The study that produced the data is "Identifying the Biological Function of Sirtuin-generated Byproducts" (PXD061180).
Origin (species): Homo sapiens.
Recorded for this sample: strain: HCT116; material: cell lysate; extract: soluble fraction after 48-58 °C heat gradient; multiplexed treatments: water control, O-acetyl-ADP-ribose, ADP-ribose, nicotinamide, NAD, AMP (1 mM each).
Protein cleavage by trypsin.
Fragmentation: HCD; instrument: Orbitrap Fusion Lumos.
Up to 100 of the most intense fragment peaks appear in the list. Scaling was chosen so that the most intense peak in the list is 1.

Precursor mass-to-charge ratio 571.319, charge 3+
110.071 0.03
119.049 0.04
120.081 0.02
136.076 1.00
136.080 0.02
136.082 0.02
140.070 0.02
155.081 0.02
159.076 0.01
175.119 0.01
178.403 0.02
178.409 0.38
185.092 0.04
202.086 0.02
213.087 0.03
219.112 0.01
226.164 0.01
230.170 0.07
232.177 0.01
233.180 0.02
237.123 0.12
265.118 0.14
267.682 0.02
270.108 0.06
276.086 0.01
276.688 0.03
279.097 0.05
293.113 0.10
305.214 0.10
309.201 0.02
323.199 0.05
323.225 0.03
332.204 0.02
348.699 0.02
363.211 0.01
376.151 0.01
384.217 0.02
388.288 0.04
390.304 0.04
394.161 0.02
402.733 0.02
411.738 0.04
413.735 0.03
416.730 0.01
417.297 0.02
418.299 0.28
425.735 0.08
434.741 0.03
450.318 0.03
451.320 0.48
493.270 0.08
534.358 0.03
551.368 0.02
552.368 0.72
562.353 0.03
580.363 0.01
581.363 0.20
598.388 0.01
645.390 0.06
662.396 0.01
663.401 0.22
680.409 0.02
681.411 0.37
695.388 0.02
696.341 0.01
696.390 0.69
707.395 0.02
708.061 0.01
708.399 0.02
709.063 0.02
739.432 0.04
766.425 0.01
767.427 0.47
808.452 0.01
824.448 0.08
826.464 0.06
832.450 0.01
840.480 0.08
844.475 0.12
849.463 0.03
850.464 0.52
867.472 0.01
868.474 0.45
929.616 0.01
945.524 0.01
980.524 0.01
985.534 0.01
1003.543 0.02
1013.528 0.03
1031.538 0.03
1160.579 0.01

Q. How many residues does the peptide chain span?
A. It contains 9 residues.

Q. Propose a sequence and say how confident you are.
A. (tmtpro)-LYDATYETK(tmtpro) - 0.99

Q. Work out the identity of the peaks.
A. {"136.076": "immonium Y", "226.164": "y1++", "237.123": "internal-TY-CO", "265.118": "internal-TY", "267.682": "y2-H2O++", "276.688": "y2++", "279.097": "internal-YD", "293.113": "internal-YE", "305.214": "cleaved tag", "332.204": "y3-H2O++", "376.151": "internal-TYE-H2O", "390.304": "a1", "394.161": "internal-TYE", "413.735": "y4-H2O++", "418.299": "b1", "451.320": "y1", "534.358": "y2-H2O", "552.368": "y2", "581.363": "b2", "663.401": "y3-H2O", "681.411": "y3", "696.390": "b3", "739.432": "a4", "767.427": "b4", "826.464": "y4-H2O", "840.480": "a5", "844.475": "y4", "850.464": "b5-H2O", "868.474": "b5", "945.524": "y5", "1003.543": "a6", "1013.528": "b6-H2O", "1031.538": "b6", "1160.579": "b7"}

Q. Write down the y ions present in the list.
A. y1, y2, y3, y4 and y5.